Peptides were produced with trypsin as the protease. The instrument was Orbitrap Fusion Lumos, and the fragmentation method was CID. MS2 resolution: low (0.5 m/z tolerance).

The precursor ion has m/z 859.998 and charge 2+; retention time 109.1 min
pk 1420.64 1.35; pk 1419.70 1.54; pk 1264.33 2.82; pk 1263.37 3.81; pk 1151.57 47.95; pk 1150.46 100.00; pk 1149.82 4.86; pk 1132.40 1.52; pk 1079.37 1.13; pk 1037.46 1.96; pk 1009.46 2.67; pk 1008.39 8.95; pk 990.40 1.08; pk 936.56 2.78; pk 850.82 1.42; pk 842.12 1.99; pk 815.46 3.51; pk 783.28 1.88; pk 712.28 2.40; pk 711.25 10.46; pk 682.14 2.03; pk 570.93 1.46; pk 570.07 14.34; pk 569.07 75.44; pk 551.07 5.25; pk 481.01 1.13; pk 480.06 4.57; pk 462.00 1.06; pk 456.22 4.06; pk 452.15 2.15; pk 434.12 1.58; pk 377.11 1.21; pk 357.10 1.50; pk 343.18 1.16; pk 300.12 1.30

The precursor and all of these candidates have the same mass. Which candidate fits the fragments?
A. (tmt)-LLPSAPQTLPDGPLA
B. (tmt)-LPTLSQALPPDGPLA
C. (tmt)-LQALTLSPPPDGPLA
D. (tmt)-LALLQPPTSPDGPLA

Candidate A: (tmt)-LLPSAPQTLPDGPLA. The b and y ions that match come to 15 for A, 7 for B, 7 for C and 7 for D.

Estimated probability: 99%
Peak assignments: 300.12 = y3, 357.10 = y4, 456.22 = b2, 551.07 = y6-H2O, 569.07 = y6, 570.07 = y6 isotope, 682.14 = y7, 711.25 = b5, 712.28 = b5 isotope, 936.56 = b7, 1008.39 = y10, 1037.46 = b8, 1150.46 = b9, 1151.57 = b9 isotope, 1263.37 = y13, 1264.33 = y13 isotope, 1419.70 = b12, 1420.64 = b12 isotope